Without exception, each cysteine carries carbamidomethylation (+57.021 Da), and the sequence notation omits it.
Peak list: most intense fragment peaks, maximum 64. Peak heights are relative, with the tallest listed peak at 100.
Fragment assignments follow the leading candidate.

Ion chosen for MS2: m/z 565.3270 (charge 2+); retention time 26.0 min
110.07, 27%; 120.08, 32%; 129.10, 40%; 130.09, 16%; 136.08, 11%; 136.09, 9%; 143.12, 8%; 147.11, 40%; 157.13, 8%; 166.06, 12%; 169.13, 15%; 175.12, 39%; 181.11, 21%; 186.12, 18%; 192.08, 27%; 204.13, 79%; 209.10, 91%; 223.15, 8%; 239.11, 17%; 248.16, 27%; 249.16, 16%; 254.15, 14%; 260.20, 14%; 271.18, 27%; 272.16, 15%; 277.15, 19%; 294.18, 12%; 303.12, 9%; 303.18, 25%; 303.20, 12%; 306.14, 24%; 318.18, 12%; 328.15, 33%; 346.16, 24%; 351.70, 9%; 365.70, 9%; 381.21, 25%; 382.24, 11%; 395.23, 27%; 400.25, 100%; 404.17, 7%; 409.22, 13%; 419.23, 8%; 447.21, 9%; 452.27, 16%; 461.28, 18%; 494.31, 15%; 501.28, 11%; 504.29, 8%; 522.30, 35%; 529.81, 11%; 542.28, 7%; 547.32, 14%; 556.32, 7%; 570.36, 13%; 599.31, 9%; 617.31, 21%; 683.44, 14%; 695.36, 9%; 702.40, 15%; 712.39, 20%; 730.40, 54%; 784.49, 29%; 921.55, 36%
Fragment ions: 147.11 y1 +K, 204.13 y2 +G, 303.20 y3 +V, 400.25 y4 +P, 570.36 y6 +GL, 683.44 y7 +L, 784.49 y8 +T, 921.55 y9 +H, 461.28 y9++, 529.81 y10++ +H, 209.10 b2 +AH, 346.16 b3 +H, 447.21 b4 +T, 617.31 b6 +LG, 730.40 b7 +L, 365.70 b7++, 129.10 y1-H2O, 130.09 y1-NH3, 186.12 y2-H2O, 382.24 y4-H2O, 452.27 y9-H2O++, 328.15 b3-H2O, 542.28 b5-H2O, 599.31 b6-H2O, 712.39 b7-H2O, 181.11 a2, 702.40 a7, 556.32 precursor-H2O++, 239.11 int HT, 254.15 int PVG, 272.16 int TLG, 409.22 int HTLG, 110.07 immonium H
Proposed peptide: AHHTLGLPVGK (confidence 0.99)
Error: -0.8 ppm
Intensity explained: 62%
Bonds covered: 10 of 10
Protein: NADH-cytochrome b5 reductase 1 (CYB5R1, Q9UHQ9)

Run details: The analysed material came from Homo sapiens. Conditions of this sample: clinical group: histologically normal; time: adult; material: B cells; extract: basic reversed-phase peptide fractionation; method: basic reversed-phase fractionation, LTQ Orbitrap Elite; fraction: 07. The peptide ions were fragmented by HCD.